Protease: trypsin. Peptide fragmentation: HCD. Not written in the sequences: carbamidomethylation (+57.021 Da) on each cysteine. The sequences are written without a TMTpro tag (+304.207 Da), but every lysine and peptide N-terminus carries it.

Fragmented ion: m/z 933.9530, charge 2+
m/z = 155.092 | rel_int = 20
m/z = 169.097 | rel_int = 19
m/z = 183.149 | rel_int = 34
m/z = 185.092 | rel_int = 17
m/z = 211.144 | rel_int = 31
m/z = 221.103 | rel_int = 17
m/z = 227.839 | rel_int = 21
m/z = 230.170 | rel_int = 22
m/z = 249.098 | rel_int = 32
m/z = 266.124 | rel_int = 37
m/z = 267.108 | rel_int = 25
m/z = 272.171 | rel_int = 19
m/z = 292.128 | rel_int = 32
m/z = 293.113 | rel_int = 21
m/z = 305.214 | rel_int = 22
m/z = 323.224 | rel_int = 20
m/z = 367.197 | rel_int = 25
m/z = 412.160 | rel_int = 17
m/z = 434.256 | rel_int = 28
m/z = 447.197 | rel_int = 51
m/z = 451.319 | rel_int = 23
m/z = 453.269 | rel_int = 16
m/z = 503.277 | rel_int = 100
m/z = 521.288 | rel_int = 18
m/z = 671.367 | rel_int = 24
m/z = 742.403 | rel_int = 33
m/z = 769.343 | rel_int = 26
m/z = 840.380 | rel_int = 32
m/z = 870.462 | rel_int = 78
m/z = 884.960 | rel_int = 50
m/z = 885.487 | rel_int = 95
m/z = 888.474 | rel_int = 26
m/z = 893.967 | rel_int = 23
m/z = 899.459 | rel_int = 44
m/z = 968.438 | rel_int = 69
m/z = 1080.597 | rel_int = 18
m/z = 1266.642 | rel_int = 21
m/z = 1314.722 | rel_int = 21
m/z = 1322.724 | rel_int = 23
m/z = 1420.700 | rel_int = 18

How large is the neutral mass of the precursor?
The m/z less the proton mass (1.00728), all multiplied by 2, is 1865.891 Da.

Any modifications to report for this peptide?
Yes (phosphorylation on S2).

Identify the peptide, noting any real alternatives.
* ES[Phospho]PAAQPLLEHQY - confident, 99%

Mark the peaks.
b2-H3PO4 at 503.277, b6-H3PO4 at 870.462, b6 at 968.438, y3 at 447.197, parent-H3PO4++ at 884.960, y7 at 899.459, int. HQ at 266.124, int. PL-CO at 183.149, b5-H3PO4 at 742.403, int. EH-H2O at 249.098, y2-H2O at 292.128, b5 at 840.380, int. PL at 211.144, b1 at 434.256, b4 at 769.343, int. EH at 267.108, b4-H3PO4 at 671.367, b10-H3PO4 at 1322.724, intact tag at 305.214, y11 at 1266.642, y2-NH3 at 293.113, int. PA at 169.097, b8-H3PO4 at 1080.597, b10 at 1420.700, int. PLLE at 453.269

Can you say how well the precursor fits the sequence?
Referenced to the computed m/z of 933.9515, the error is +1.6 ppm.

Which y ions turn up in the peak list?
y3, y7 and y11.

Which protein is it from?
Pecanex-like protein 3 (PCNX3, Q9H6A9), residues 2022 to 2034.

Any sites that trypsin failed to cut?
Zero missed sites.